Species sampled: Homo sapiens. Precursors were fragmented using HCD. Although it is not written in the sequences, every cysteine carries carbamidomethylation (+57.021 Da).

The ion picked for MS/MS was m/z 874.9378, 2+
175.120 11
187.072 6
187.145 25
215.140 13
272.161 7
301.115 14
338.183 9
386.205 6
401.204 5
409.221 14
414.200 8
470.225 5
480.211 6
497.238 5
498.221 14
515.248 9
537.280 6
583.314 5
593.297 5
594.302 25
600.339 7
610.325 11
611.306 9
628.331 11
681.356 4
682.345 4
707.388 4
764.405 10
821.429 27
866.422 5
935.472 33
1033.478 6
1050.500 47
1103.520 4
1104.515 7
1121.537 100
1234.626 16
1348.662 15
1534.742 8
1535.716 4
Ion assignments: y1 +R = 175.120, y2 +Y = 338.183, y3 +A = 409.221, y4 +Q = 537.280, y5 +G = 594.302, y6 +L = 707.388, y7 +G = 764.405, y8 +G = 821.429, y9 +N = 935.472, y10 +D = 1050.500, y11 +A = 1121.537, y12 +I = 1234.626, y13 +N = 1348.662, y15 +GE = 1534.742, b2 +TL = 215.140, b3 +G = 272.161, b4 +E = 401.204, b5 +N = 515.248, b6 +I = 628.331, y10-NH3 = 1033.478, y11-H2O = 1103.520, y11-NH3 = 1104.515, b5-H2O = 497.238, b5-NH3 = 498.221, b6-H2O = 610.325, b6-NH3 = 611.306, b7-H2O = 681.356, b7-NH3 = 682.345, a2 = 187.145, a6 = 600.339, prec-NH3^2 = 866.422, internal-GE = 187.072, internal-GEN = 301.115, internal-LGEN = 414.200
Proposed sequence: TLGENIADNGGLGQAYR
Match confidence: firm, 99%
Modifications: none | Molecular formula: C73H117N23O27 | Monoisotopic mass: 1747.8489 Da | Error: +6.9 ppm | Bonds covered: 15 of 16 | Organism: Homo sapiens | Neutral mass: 1747.861 Da | Residues whose order the peaks leave open: T1-L2